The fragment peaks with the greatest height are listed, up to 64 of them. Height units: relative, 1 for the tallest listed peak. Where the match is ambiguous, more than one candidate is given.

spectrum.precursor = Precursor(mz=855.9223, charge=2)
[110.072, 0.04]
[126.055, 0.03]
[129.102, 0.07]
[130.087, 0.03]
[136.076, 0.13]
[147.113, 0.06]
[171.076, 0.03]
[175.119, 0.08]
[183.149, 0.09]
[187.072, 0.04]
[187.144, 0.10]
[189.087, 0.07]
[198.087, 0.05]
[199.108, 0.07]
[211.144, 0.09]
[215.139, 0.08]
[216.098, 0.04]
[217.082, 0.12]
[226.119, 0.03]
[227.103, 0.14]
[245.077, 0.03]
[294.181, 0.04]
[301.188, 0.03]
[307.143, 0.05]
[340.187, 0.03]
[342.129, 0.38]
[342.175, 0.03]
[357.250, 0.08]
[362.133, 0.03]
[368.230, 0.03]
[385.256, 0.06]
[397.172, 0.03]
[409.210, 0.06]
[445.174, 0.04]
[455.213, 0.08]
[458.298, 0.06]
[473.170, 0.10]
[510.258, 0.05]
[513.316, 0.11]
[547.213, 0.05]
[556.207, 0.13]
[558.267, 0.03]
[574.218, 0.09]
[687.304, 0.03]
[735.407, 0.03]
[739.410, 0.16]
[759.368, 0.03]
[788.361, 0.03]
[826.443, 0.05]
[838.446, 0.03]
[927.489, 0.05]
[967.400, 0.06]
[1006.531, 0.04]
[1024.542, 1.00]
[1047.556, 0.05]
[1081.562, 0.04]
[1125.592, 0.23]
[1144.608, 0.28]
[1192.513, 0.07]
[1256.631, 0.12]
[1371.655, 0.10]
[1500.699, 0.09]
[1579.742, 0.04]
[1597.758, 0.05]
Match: IPEDMTPTSPEGAPLR (near certain)
Elemental formula: C73H119N19O26S
Mass error: +0.4 ppm
Bond coverage: 12 of 15
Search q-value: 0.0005
Precursor neutral mass: 1709.830 Da
Residues whose order the peaks leave open: P10-E11, G12-A13, P14-L15
Fragment annotation: 171.08: internal TS-H2O, 175.12: y1, 183.15: a2, 187.07: internal EG, 189.09: internal TS, 199.11: internal TP, 211.14: b2, 217.08: internal ED-CO, 226.12: internal GAP, 227.10: internal PE, 245.08: internal ED, 340.19: b3, 342.13: internal PED, 368.23: y3-NH3, 385.26: y3, 445.17: internal DMTP, 455.21: b4, 473.17: internal PEDM, 513.32: y5, 574.22: internal PEDMT, 687.30: b6, 739.41: y7, 826.44: y8, 927.49: y9, 1006.53: y10-H2O, 1024.54: y10, 1125.59: y11, 1256.63: y12, 1371.66: y13, 1500.70: y14, 1579.74: y15-H2O, 1597.76: y15

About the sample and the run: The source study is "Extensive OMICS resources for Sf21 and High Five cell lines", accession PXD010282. Species in the dataset: Spodoptera frugiperda and Trichoplusia ni. Experimental condition: strain: Sf21; material: cells; extract: tryptic peptides, high pH reversed-phase prefractionated; method: MaxQuant Andromeda peak list, HCD FTMS. The peptides result from digestion with trypsin. Fragments with a clear isotope pattern were recalculated as singly charged ions.